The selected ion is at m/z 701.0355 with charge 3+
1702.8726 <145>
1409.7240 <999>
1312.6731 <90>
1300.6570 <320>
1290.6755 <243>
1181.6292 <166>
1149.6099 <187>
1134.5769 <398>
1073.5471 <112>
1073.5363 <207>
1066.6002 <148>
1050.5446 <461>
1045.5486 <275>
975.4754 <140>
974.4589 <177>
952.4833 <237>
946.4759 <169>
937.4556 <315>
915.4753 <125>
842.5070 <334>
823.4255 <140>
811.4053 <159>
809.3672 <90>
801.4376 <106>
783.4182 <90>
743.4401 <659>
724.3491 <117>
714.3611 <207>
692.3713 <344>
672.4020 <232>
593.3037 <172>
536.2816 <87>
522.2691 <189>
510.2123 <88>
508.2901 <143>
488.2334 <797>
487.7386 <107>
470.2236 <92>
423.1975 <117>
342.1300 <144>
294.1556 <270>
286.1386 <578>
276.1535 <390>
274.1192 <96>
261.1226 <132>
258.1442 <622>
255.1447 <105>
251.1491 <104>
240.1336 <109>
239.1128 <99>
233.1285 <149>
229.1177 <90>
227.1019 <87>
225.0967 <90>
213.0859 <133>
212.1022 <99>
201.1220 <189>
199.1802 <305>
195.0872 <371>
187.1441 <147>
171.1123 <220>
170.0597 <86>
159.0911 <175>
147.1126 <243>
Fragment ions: no ion series assigned
Interpretation: not identified

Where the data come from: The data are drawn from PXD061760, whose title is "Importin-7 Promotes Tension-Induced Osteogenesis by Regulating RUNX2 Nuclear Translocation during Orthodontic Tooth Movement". Derived from Rattus norvegicus. Sample details: material: bone marrow mesenchymal stem cells (lysate); pull-down: anti-IPO7 antibody; extract: immunoprecipitate. The digesting enzyme was trypsin. The instrument used was Q Exactive. Fragments with a clear isotope pattern were recalculated as singly charged ions.